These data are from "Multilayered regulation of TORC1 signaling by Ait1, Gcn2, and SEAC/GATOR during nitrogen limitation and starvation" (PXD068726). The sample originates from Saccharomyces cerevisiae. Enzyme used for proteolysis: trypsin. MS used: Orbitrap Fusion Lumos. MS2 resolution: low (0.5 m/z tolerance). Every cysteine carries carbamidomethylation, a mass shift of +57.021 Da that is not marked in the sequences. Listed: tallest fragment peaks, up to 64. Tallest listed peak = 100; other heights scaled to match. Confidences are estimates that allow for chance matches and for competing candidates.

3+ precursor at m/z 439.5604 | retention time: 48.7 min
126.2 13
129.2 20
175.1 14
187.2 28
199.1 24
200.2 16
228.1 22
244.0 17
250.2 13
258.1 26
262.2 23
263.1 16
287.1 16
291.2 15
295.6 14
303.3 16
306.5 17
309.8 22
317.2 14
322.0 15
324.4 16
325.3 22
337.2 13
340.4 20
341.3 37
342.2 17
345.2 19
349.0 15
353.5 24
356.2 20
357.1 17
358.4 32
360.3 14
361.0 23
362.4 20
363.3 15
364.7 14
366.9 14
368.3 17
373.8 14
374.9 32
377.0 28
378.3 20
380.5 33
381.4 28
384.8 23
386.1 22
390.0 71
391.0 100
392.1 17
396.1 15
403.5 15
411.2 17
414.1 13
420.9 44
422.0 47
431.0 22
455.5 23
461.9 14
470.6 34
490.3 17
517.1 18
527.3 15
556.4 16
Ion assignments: {"175.1": "y1", "262.2": "y2", "341.3": "b3", "490.3": "y4"}
Peptide: RALNENEDISR
Probability: 99%
Lower-ranked matches: none
Modified residues: none; Formula: C52H89N19O21; Monoisotopic mass: 1315.6480 Da; Precursor error: +8.6 ppm; Matched intensity: 6%; Bonds covered: 4 of 10; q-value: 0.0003; Organism: Saccharomyces cerevisiae; Neutral mass: 1315.659 Da